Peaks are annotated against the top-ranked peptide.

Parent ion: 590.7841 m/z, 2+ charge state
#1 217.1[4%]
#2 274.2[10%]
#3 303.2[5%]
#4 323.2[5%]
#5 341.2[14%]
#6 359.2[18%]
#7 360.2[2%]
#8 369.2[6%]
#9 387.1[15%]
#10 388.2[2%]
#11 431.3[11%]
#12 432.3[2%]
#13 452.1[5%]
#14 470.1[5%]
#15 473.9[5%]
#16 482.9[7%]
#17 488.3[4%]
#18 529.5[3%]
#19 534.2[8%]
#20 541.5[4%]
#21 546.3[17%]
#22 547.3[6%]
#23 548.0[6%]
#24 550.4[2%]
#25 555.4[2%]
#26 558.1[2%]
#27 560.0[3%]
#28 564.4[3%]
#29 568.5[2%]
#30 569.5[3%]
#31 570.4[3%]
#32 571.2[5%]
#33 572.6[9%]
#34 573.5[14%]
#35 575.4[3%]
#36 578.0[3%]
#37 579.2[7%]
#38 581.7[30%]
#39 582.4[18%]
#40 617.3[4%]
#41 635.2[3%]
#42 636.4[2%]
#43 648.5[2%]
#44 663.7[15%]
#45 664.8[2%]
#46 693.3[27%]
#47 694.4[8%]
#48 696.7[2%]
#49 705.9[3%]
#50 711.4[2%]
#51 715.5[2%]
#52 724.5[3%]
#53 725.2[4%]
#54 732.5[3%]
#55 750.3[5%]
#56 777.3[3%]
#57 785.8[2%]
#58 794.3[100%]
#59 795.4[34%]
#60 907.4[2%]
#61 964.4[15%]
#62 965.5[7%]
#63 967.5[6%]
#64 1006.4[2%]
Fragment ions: y(3) 303.2, y(4) 431.3, y(5) 546.3, y(6) 693.3, y(7) 794.3, y(9) 964.4, b(2) 217.1, b(3) 274.2, b(4) 387.1, b(5) 488.3, b(6) 635.2, b(7) 750.3, b(10) 1006.4, y(7)-NH3 777.3, b(4)-H2O 369.2, b(5)-H2O 470.1, b(6)-H2O 617.3, a(4) 359.2, prec-H2O^2+ 581.7, b(4) 13C 388.2, y(4) 13C 432.3, y(5) 13C 547.3, y(6) 13C 694.4, y(7) 13C 795.4, y(9) 13C 965.5
First choice: TDGITFDQGAR
Probability: 0.99
Elemental formula: C49H77N15O19
Error: +1.4 ppm
Bond coverage: 8 of 10
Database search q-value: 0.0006
Protein match: fructokinase (KIW84_057973, A0A9D4X4P7)
Residues: 88-98
Taxon: Pisum sativum
Observed mass: 1179.554 Da
Residues the ladder does not order: T1-D2, G9-A10

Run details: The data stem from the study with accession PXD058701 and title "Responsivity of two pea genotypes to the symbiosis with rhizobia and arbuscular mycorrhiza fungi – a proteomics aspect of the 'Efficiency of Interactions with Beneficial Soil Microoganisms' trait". Sample species: Lathyrus oleraceus. Sample details: strain: k-3358 (low responsive); material: root; treatment: Rhizobium leguminosarum bv. viciae RCAM 1026 + arbuscular mycorrhizal fungi; time: 4 weeks growth; medium: non-sterile soil. Enzyme used for proteolysis: trypsin. Spectra from LTQ Orbitrap, fragmentation method CID. MS2 resolution: low (0.5 m/z tolerance).